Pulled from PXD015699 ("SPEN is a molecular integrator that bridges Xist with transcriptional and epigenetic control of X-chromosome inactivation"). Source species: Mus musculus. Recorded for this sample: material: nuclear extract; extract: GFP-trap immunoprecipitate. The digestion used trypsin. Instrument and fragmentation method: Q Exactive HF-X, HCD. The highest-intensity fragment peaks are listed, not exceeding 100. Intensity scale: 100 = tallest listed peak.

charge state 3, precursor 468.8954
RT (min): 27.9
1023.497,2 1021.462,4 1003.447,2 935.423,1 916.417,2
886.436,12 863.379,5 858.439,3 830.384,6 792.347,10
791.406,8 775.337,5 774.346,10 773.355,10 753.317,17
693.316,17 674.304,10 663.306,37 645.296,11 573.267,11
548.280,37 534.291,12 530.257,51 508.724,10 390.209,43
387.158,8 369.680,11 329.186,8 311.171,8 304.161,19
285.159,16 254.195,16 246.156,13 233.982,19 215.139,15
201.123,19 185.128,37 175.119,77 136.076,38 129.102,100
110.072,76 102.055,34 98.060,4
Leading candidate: VANVSAAEDSASQR (confident, 99%)
Formula: C55H93N19O24
Calculated mass: 1403.6641 Da
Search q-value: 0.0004
Source protein: Probable ATP-dependent RNA helicase DDX56 (Ddx56, Q9D0R4)
Residues: 115-128
Protein's organism: Mus musculus
Peak annotations:
* 175.119 = y1
* 390.209 = y3
* 548.280 = y5
* 663.306 = y6
* 792.347 = y7
* 863.379 = y8
* 1021.462 = y10
* 285.159 = b3
* 645.296 = y6-H2O
* 774.346 = y7-H2O
* 916.417 = y9-H2O
* 1003.447 = y10-H2O
* 102.055 = E immonium